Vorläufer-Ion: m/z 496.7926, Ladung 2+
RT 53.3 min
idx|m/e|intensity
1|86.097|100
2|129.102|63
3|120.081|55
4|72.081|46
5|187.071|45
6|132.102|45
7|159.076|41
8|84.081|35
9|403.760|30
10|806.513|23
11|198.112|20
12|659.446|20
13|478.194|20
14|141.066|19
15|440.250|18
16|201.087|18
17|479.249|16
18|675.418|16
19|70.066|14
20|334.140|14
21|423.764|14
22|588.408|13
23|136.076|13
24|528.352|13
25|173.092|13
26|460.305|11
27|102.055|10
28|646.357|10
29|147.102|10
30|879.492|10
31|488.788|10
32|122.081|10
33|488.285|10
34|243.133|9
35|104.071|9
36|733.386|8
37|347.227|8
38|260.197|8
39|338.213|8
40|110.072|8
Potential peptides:
1. GEFAKLSKI (prob. 0.99)
PTMs: none | Molecular formula: C46H77N11O13 | Theoretical neutral mass: 991.5702 Da | Mass error: +0.4 ppm | Organism: Homo sapiens | Neutral mass: 991.571 Da
What each peak is: Imm-L/I at 86.097 | Imm-F at 120.081 | b2 at 187.071 | y1 at 132.102 | a2 at 159.076 | Imm-K-NH3 at 84.081 | y7++ at 403.760 | y7 at 806.513 | y6 at 659.446 | b3 at 334.140 | y5 at 588.408 | Imm-E at 102.055 | b6 at 646.357 | b7 at 733.386 | y3 at 347.227 | y2 at 260.197

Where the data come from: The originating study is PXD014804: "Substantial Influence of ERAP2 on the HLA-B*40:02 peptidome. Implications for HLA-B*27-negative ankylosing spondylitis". The sample derives from Homo sapiens. Recorded for this sample: strain: HMy2.C1R transfected with HLA-B*40:02; material: B lymphoblastoid cells; extract: HLA class I-bound peptides (W6/32 immunoaffinity, acid elution). The workflow contained no protease digestion step. Measured on Q Exactive (HCD).